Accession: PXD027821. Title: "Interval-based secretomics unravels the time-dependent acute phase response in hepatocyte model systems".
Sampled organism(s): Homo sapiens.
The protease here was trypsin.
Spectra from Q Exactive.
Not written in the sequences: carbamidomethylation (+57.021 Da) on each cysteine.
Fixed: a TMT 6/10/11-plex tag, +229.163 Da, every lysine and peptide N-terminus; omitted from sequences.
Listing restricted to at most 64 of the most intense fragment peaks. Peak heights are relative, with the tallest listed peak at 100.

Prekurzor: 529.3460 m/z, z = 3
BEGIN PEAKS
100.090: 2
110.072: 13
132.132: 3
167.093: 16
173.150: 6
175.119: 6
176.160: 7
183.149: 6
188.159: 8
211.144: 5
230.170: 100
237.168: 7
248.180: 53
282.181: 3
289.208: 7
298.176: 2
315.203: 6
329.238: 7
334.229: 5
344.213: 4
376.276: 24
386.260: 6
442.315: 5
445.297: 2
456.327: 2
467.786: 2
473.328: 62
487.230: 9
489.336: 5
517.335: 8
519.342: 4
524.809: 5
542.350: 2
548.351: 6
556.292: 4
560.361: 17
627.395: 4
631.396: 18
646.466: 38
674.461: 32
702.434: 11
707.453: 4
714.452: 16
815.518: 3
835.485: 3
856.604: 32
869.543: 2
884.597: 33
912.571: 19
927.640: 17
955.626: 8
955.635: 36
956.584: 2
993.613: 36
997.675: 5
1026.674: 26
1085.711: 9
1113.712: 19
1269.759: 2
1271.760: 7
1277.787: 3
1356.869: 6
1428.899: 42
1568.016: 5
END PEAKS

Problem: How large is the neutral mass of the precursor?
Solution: 1585.016 Da, which is the difference m/z − 1.00728 multiplied by 3.

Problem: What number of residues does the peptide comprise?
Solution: Residue count: 9.

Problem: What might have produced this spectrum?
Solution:
  SKPLAASPK (99%)

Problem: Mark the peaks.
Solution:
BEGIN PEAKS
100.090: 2 [unknown]
110.072: 13 [unknown]
132.132: 3 [unknown]
167.093: 16 [unknown]
173.150: 6 [unknown]
175.119: 6 [unknown]
176.160: 7 [unknown]
183.149: 6 [internal PL-CO]
188.159: 8 [unknown]
211.144: 5 [internal PL]
230.170: 100 [tag ion]
237.168: 7 [y2^2]
248.180: 53 [unknown]
282.181: 3 [internal PLA]
289.208: 7 [a1]
298.176: 2 [unknown]
315.203: 6 [unknown]
329.238: 7 [unknown]
334.229: 5 [unknown]
344.213: 4 [unknown]
376.276: 24 [y1]
386.260: 6 [b3^2]
442.315: 5 [unknown]
445.297: 2 [unknown]
456.327: 2 [unknown]
467.786: 2 [unknown]
473.328: 62 [y2]
487.230: 9 [unknown]
489.336: 5 [unknown]
517.335: 8 [unknown]
519.342: 4 [unknown]
524.809: 5 [unknown]
542.350: 2 [y3-H2O]
548.351: 6 [b7-H2O^2]
556.292: 4 [unknown]
560.361: 17 [y3]
627.395: 4 [unknown]
631.396: 18 [y4]
646.466: 38 [a2]
674.461: 32 [b2]
702.434: 11 [y5]
707.453: 4 [unknown]
714.452: 16 [unknown]
815.518: 3 [y6]
835.485: 3 [unknown]
856.604: 32 [a4]
869.543: 2 [unknown]
884.597: 33 [b4]
912.571: 19 [y7]
927.640: 17 [a5]
955.626: 8 [unknown]
955.635: 36 [b5]
956.584: 2 [unknown]
993.613: 36 [unknown]
997.675: 5 [unknown]
1026.674: 26 [b6]
1085.711: 9 [a7]
1113.712: 19 [b7]
1269.759: 2 [unknown]
1271.760: 7 [unknown]
1277.787: 3 [unknown]
1356.869: 6 [unknown]
1428.899: 42 [unknown]
1568.016: 5 [unknown]
END PEAKS

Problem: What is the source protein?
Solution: Microtubule-associated protein 1B (MAP1B, P46821), residues 2265 to 2273.

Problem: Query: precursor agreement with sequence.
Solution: Calc. m/z 529.3463, error -0.6 ppm.

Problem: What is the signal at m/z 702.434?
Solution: m/z 702.434 corresponds to y5, i.e. the last 5 residues (AASPK), charge 1+.

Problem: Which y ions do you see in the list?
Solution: y1, y2, y3, y4, y5, y6 and y7.